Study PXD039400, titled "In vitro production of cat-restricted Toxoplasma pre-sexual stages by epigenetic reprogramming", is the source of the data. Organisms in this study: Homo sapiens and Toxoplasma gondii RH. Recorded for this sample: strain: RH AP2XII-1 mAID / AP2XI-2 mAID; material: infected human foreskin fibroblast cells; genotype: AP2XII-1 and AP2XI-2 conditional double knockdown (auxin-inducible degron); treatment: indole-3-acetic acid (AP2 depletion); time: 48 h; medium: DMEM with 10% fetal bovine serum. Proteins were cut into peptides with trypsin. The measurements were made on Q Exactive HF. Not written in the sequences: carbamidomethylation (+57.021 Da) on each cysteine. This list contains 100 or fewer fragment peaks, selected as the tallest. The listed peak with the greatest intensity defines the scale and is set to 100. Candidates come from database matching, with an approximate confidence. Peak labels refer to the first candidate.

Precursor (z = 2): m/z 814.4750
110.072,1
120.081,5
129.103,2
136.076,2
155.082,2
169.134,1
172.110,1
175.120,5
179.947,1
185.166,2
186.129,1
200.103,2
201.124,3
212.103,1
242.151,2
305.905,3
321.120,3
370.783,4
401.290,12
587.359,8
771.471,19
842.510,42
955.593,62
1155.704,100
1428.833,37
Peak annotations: 175.120 -> y1, 401.290 -> y3, 587.359 -> y5, 771.471 -> y7, 842.510 -> y8, 955.593 -> y9, 1155.704 -> y11, 1428.833 -> y14, 200.103 -> b2, 172.110 -> a2, 201.124 -> int SL
Possible peptides: {"QASSVSLLALAADLLR": "99%"}
Modifications: none
Molecular formula: C71H126N20O23
Calculated mass: 1626.9305 Da
Precursor mass error: +3.1 ppm
Share of listed intensity explained: 90%
Bond coverage: 8 of 15
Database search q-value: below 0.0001
Source protein: Uncharacterized protein (BN1205_031950, B9QGN4)
Neutral mass: 1626.935 Da